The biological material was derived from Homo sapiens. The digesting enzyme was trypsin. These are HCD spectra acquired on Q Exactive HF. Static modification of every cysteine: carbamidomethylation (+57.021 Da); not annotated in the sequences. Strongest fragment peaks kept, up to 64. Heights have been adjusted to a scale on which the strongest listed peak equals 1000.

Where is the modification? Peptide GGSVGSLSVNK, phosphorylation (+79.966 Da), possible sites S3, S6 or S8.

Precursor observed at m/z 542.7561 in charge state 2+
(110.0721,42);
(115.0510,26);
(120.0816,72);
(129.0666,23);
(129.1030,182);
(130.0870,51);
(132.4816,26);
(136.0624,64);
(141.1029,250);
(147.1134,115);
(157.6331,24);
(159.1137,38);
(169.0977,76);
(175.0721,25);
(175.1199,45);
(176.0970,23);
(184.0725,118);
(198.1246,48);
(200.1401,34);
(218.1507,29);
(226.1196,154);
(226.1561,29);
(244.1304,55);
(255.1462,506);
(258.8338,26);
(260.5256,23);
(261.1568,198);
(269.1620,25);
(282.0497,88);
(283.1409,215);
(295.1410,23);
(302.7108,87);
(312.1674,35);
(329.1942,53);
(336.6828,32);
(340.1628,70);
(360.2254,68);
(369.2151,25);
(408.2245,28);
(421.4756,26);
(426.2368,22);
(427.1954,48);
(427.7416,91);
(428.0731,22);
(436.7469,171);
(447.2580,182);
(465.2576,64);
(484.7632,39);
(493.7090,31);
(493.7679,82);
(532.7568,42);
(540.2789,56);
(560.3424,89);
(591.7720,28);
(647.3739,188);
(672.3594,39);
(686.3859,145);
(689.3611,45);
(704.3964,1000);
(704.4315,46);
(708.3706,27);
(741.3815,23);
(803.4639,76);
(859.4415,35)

It is on S3, making the peptide GGS[Phospho]VGSLSVNK. The site that agrees with b3 at 282.0497, y6 at 647.3739 and y7 at 704.3964 is S3 and not S6. What is seen for y4 at 447.2580, y6 at 647.3739 and y7 at 704.3964 fits S3 and does not fit S8.

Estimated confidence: confident, 99%
Annotation: y7 = 704.3964, b4-H3PO4 = 283.1409, y2 = 261.1568, y6 = 647.3739, y4 = 447.2580, y1-H2O = 129.1030, y9-H3PO4++ = 436.7469, y7-H2O = 686.3859, b3-H3PO4 = 184.0725, y1 = 147.1134, y5 = 560.3424, b3 = 282.0497, prec-H3PO4++ = 493.7679, y8 = 803.4639, b5-H3PO4 = 340.1628, y3 = 360.2254, y10-H3PO4++ = 465.2576, b7-H3PO4 = 540.2789, y2-NH3 = 244.1304, y1-NH3 = 130.0870, b6-H3PO4 = 427.1954, b2 = 115.0510